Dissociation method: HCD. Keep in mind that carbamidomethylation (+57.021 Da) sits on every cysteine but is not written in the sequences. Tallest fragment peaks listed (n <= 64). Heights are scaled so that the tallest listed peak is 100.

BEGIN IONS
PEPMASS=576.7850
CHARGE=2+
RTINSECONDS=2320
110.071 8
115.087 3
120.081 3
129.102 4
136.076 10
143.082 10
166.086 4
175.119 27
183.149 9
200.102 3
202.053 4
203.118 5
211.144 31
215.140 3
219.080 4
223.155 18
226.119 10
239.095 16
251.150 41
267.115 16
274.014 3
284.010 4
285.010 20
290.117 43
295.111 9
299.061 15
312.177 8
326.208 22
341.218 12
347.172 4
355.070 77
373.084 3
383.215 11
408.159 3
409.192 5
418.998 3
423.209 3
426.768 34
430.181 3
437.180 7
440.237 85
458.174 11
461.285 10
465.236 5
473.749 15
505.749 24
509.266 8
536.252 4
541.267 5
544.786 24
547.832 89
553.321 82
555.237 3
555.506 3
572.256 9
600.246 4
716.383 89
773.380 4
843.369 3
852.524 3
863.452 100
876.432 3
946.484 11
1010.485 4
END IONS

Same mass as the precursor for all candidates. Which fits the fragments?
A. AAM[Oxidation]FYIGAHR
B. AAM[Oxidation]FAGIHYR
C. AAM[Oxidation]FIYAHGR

Final answer: A, AAM[Oxidation]FYIGAHR. Count of matched b and y ions: 14 for A, 9 for B and 10 for C.

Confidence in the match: 99%
Annotation: 110.071 (Imm-H), 115.087 (a2), 120.081 (Imm-F), 136.076 (Imm-Y), 143.082 (b2), 175.119 (y1), 219.080 (int(AM[Oxidation])), 226.119 (b3-CH4SO), 267.115 (int(M[Oxidation]F-CO)), 290.117 (b3), 295.111 (int(M[Oxidation]F)), 312.177 (y2), 383.215 (y3), 409.192 (a4), 423.209 (y4-NH3), 437.180 (b4), 440.237 (y4), 458.174 (int(M[Oxidation]FY)), 473.749 (y8-CH4SO++), 505.749 (y8++), 509.266 (y9-CH4SO++), 536.252 (b5-CH4SO), 541.267 (y9++), 544.786 (precursor-CH4SO++), 553.321 (y5), 572.256 (a5), 600.246 (b5), 716.383 (y6), 863.452 (y7), 946.484 (y8-CH4SO), 1010.485 (y8)